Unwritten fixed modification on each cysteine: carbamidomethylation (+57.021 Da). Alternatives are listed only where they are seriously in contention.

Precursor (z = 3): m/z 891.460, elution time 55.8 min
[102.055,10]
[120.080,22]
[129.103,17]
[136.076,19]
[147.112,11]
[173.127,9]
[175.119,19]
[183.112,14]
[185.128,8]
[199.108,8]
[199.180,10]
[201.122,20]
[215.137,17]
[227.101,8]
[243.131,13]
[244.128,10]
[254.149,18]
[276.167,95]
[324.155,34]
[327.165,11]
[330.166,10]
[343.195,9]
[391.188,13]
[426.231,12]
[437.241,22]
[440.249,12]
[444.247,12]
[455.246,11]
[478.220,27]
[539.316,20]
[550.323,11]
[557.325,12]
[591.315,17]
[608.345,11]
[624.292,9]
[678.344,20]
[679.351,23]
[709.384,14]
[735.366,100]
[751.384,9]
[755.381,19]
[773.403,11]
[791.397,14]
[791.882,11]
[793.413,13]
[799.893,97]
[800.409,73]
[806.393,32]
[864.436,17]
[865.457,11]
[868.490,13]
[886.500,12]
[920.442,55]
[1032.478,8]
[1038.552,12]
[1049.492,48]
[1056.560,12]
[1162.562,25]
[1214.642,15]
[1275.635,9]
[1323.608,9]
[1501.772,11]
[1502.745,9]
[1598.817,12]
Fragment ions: 175.119 is y(1) +R | 276.167 is y(2) +T | 391.188 is y(3) +D | 478.220 is y(4) +S | 591.315 is y(5) +L | 678.344 is y(6) +S | 735.366 is y(7) +G | 806.393 is y(8) +A | 920.442 is y(9) +N | 1049.492 is y(10) +E | 1162.562 is y(11) +L | 1275.635 is y(12) +L | 1501.772 is y(14) +PE | 751.384 is y(14)^2+ | 1598.817 is y(15) +P | 799.893 is y(15)^2+ | 201.122 is b(2) +VT | 343.195 is b(4) +AA | 444.247 is b(5) +T | 557.325 is b(6) +L | 773.403 is b(8) +SE | 886.500 is b(9) +L | 1032.478 is y(10)-NH3 | 791.397 is y(15)-NH3^2+ | 183.112 is b(2)-H2O | 254.149 is b(3)-H2O | 426.231 is b(5)-H2O | 539.316 is b(6)-H2O | 755.381 is b(8)-H2O | 868.490 is b(9)-H2O | 1056.560 is b(11)-H2O | 173.127 is a(2) | 199.108 is internal TP | 215.137 is internal TL | 227.101 is internal PE | 244.128 is internal TAA | 324.155 is internal PPE | 330.166 is internal LSE | 437.241 is internal PPEL | 550.323 is internal PPELL | 102.055 is E immonium
Likeliest peptide: VTAATLSELSTPPELLENAGSLSDTR (prob. 0.50); or VTAATISELSTPPELLENAGSLSDTR (prob. 0.50)
Neutral mass: 2671.358 Da

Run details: The sample under study is from Arabidopsis thaliana. Sample details: strain: Col-0; material: seedling nuclei; time: 15-day-old seedlings; medium: MS medium with 1% sucrose; extract: nuclear protein extract. Digestion: trypsin. Tandem mass spectra were obtained on Q Exactive Plus.